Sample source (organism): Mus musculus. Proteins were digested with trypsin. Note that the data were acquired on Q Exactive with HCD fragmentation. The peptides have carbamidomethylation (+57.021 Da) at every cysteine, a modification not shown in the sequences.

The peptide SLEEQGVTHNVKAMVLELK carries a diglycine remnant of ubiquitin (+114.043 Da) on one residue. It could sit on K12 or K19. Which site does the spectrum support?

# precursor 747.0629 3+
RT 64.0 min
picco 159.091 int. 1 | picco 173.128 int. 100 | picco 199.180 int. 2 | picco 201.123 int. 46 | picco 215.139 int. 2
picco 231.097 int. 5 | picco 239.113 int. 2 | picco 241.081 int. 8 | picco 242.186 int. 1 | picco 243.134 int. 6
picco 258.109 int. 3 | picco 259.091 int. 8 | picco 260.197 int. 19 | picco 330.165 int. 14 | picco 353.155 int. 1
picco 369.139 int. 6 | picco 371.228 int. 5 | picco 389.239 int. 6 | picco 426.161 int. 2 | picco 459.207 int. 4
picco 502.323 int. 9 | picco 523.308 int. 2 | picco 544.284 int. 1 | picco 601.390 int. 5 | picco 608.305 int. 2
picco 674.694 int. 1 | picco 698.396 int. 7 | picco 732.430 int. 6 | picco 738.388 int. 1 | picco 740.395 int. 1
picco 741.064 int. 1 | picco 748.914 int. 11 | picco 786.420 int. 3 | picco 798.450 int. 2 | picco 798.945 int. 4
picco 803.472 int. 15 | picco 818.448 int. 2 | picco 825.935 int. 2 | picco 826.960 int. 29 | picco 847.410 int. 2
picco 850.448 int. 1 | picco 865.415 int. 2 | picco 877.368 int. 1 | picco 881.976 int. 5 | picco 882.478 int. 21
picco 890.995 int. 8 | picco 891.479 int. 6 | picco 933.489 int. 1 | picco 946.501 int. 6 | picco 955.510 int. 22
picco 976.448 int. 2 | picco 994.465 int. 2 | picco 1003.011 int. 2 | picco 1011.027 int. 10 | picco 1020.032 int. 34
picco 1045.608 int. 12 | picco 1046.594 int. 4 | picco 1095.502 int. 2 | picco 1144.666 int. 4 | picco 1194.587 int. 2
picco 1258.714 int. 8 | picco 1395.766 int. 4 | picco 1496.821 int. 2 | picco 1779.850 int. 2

The modification is on K12: SLEEQGVTHNVK(+114.04)AMVLELK. The site that agrees with y2 at 260.197, y4 at 502.323 and y7 at 803.472 is K12 and not K19.

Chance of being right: 99%
Peak labels: 173.128 [a2], 201.123 [b2], 215.139 [int(LE-CO)], 231.097 [int(EE-CO)], 239.113 [int(TH)], 241.081 [int(EE-H2O)], 242.186 [y2-H2O], 243.134 [int(LE)], 258.109 [int(EQ)], 259.091 [int(EE)], 260.197 [y2], 330.165 [b3], 353.155 [int(THN)], 371.228 [y3-H2O], 389.239 [y3], 459.207 [b4], 502.323 [y4], 523.308 [y8^2], 601.390 [y5], 698.396 [y11^2], 732.430 [y6], 740.395 [y12-NH3^2], 741.064 [precursor-H2O^3], 748.914 [y12^2], 798.450 [y13^2], 803.472 [y7], 818.448 [y14-NH3^2], 826.960 [y14^2], 881.976 [y15-H2O^2], 882.478 [y15-NH3^2], 890.995 [y15^2], 946.501 [y16-H2O^2], 955.510 [y16^2], 1011.027 [y17-H2O^2], 1020.032 [y17^2], 1045.608 [y8], 1095.502 [b10], 1144.666 [y9], 1258.714 [y10], 1395.766 [y11], 1496.821 [y12]